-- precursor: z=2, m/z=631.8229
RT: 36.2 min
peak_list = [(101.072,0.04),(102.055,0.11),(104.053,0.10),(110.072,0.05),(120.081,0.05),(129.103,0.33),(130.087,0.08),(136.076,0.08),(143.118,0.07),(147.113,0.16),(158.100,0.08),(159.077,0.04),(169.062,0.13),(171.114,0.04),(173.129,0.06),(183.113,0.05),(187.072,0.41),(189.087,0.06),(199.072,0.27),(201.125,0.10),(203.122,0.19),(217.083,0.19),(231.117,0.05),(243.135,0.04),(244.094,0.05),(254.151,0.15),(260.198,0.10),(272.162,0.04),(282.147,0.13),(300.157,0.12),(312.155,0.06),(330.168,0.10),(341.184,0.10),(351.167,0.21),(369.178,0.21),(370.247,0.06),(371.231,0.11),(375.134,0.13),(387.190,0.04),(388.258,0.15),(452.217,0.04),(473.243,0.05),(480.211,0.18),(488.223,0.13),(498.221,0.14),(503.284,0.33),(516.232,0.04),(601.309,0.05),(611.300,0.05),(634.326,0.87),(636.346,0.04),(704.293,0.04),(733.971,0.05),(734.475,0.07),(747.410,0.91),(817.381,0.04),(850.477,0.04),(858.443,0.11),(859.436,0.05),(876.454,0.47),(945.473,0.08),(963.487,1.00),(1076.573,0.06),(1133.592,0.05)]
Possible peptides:
1. EGLSEIMDQLK	secure
Modifications: none; Explained intensity: 83%; Species: Methanococcus maripaludis; Precursor neutral mass: 1261.631 Da; Stretches of unproven order: none
What each peak is: 147.113 is y1, 260.198 is y2, 388.258 is y3, 503.284 is y4, 634.326 is y5, 747.410 is y6, 876.454 is y7, 963.487 is y8, 1076.573 is y9, 1133.592 is y10, 187.072 is b2, 300.157 is b3, 387.190 is b4, 516.232 is b5, 129.103 is y1-H2O, 130.087 is y1-NH3, 370.247 is y3-H2O, 371.231 is y3-NH3, 858.443 is y7-H2O, 945.473 is y8-H2O, 473.243 is y8-H2O²⁺, 169.062 is b2-H2O, 282.147 is b3-H2O, 369.178 is b4-H2O, 498.221 is b5-H2O, 102.055 is a1, 159.077 is a2, 272.162 is a3, 143.118 is int GL-CO, 171.114 is int GL, 173.129 is int LS-CO, 183.113 is int LS-H2O, 189.087 is int SE-CO, 199.072 is int SE-H2O, 201.125 is int LS, 217.083 is int SE, 243.135 is int EI, 244.094 is int DQ, 312.155 is int LSE-H2O, 330.168 is int LSE, 375.134 is int MDQ, 488.223 is int IMDQ, 101.072 is Imm-Q, 104.053 is Imm-M

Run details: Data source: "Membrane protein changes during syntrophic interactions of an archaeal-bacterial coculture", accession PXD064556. Species listed for the study: Nitratidesulfovibrio vulgaris str. Hildenborough and Methanococcus maripaludis S2. Sample conditions: material: whole cells; medium: CCMA medium, anaerobic, 37 °C; time: stationary phase. Proteolysis: trypsin. Recorded with HCD fragmentation (instrument: Orbitrap Exploris 480).